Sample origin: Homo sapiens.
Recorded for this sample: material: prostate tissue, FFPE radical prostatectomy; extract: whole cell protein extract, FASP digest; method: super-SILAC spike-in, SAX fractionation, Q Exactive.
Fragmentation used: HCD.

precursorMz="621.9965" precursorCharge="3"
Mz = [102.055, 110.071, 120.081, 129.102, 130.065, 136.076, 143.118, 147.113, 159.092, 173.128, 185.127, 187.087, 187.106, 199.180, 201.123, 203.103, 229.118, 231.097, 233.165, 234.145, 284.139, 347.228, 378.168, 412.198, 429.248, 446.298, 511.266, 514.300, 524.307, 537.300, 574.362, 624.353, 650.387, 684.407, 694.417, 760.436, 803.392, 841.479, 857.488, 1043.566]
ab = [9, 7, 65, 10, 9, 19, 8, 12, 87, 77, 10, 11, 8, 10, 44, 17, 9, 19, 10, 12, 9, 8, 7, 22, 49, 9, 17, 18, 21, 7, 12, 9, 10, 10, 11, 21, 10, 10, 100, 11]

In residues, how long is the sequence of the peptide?
Residues: 16.

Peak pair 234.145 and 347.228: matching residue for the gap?
Subtraction gives 113.083, which matches the residue mass of leucine or isoleucine (L/I) (113.084).

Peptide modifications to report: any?
Negative.

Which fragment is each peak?
immonium E at 102.06 | immonium F at 120.08 | y1-H2O at 129.10 | y1 at 147.11 | immonium W at 159.09 | a2 at 173.13 | int. SV at 187.11 | b2 at 201.12 | int. ET-CO at 203.10 | int. VE at 229.12 | int. ET at 231.10 | y2 at 234.15 | int. WP at 284.14 | y3 at 347.23 | int. PWQ at 412.20 | y7++ at 429.25 | y4 at 446.30 | int. PWQV at 511.27 | int. PWQVL at 624.35 | y6 at 760.44 | b8-H2O at 803.39 | y7 at 857.49 | y8 at 1043.57

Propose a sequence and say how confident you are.
1. SLFGSVETWPWQVLSK (confident)

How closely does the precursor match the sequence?
Theoretical m/z 621.9928; mass error +5.9 ppm.

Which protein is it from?
Heme-binding protein 1 (HEBP1, Q9NRV9), residues 8 to 23.